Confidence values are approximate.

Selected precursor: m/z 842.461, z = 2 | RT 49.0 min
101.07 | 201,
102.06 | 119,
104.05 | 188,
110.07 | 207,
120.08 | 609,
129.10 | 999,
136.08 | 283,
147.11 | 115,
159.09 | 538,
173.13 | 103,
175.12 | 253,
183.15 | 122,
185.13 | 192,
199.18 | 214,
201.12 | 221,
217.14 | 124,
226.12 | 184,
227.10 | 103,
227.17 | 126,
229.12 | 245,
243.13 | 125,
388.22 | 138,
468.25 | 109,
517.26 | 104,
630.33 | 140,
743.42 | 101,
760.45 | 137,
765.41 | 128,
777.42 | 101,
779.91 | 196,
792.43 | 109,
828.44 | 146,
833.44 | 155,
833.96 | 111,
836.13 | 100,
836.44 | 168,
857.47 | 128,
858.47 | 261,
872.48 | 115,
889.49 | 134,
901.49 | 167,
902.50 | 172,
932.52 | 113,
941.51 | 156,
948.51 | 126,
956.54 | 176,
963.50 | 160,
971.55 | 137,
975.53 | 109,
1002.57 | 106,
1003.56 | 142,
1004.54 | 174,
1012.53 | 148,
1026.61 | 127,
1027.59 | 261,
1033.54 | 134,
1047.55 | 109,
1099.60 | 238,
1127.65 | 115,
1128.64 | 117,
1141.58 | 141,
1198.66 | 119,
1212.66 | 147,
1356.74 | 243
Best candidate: DLVGTVQEVLLEGPSK
Confidence: 99%
Modified residues: none; Monoisotopic mass: 1682.9091 Da; Matched intensity: 32%; Backbone bonds with an ion: 10 of 15; Protein's organism: Akkermansia muciniphila; Precursor neutral mass: 1682.907 Da; Residues whose order the peaks leave open: D1-L2, G4-T5, E8-V9, G13-S15
Marked peaks:
* 101.07 = Q immonium
* 102.06 = E immonium
* 129.10 = y1-H2O
* 147.11 = y1
* 201.12 = a2
* 229.12 = b2
* 388.22 = y4
* 468.25 = b5-H2O
* 517.26 = y5
* 630.33 = y6
* 743.42 = y7
* 833.44 = p-H2O++
* 833.96 = p-NH3++
* 941.51 = b9
* 971.55 = y9
* 1099.60 = y10
* 1198.66 = y11
* 1356.74 = y13

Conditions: The sample was sourced from Akkermansia muciniphila ATCC BAA-835. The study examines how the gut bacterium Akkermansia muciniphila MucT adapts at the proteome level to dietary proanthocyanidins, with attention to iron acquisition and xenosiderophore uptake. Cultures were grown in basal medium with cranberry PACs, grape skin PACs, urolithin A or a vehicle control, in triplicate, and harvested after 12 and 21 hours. Sample conditions: strain: MucT (ATCC BAA-835); material: cells; medium: basal medium; treatment: vehicle control; time: 21 h. Protein digestion was performed with trypsin. Instrument used: Orbitrap Exploris 480. Fragmentation used: HCD.